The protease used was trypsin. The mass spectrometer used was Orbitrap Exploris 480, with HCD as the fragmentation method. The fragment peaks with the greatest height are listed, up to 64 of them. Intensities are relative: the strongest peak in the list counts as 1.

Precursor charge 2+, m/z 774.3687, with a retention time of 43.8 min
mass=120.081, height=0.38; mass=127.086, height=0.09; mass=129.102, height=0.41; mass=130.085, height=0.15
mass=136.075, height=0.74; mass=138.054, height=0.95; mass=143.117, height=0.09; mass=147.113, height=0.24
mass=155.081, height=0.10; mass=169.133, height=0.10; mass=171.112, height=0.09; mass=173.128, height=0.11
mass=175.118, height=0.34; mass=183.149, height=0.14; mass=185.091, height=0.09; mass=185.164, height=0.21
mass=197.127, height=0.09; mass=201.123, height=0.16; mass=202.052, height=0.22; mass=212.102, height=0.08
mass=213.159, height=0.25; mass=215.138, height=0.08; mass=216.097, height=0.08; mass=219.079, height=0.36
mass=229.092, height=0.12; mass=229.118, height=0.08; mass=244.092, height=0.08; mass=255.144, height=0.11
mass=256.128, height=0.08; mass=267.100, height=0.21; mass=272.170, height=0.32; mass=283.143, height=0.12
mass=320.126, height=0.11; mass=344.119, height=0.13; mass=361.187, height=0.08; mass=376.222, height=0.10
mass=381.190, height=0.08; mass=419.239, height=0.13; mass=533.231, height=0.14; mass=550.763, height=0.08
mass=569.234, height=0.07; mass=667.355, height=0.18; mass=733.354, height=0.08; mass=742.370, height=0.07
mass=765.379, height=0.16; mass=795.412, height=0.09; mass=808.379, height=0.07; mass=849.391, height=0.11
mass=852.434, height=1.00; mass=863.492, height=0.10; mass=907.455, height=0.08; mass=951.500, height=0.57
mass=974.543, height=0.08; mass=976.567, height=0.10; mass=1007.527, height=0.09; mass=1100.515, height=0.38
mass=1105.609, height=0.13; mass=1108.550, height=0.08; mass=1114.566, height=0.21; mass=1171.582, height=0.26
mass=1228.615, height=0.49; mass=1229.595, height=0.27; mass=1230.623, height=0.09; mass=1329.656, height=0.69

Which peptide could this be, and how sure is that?
AM(ox)TGGYVGQTFFPR
Confidence in the match: 99%

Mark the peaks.
  120.081 imm. F
  136.075 imm. Y
  155.081 b2-CH4SO
  175.118 y1
  216.097 internal-TGG
  219.079 b2
  255.144 y2-NH3
  256.128 b3-CH4SO
  272.170 y2
  320.126 b3
  419.239 y3
  533.231 b6-CH4SO
  667.355 y5
  742.370 prec-CH4SO++
  795.412 y6
  852.434 y7
  951.500 y8
  1114.566 y9
  1171.582 y10
  1228.615 y11
  1329.656 y12

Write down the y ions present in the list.
y1, y2, y3, y5, y6, y7, y8, y9, y10, y11 and y12.